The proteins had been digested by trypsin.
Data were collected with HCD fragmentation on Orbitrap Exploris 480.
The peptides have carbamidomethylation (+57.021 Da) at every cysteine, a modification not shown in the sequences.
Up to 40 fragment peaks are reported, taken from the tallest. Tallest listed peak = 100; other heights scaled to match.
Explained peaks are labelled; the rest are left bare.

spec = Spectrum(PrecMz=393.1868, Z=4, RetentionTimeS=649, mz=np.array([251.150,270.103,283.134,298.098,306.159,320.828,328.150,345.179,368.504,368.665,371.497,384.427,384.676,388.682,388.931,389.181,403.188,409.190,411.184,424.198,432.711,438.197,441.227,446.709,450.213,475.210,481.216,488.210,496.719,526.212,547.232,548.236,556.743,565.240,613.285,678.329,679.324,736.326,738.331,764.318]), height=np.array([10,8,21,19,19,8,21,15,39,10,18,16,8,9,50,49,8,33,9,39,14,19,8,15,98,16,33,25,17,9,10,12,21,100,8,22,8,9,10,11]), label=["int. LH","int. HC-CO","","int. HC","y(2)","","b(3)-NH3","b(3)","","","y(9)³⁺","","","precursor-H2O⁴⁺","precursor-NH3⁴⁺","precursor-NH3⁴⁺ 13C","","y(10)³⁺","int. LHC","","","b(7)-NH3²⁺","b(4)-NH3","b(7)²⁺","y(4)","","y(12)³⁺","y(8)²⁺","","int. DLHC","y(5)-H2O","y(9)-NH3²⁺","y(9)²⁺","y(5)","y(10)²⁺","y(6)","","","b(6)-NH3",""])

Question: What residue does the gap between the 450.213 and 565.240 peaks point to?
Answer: Taking the difference yields 115.027, in agreement with aspartate (D), residue mass 115.027.

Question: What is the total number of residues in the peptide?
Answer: Residues: 13.

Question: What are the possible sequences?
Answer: KTDLHCHLDGSMR
ID confidence: confident, 99%

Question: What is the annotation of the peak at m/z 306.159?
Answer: The identity of the m/z 306.159 peak is y(2): the last 2 residues (MR), charge 1+.

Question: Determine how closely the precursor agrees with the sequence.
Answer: m/z calculated: 393.1870. Resulting error: -0.4 ppm.

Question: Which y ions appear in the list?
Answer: y2, y4, y5, y6, y8, y9, y10 and y12.

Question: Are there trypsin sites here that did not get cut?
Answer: The count is 1, after K1.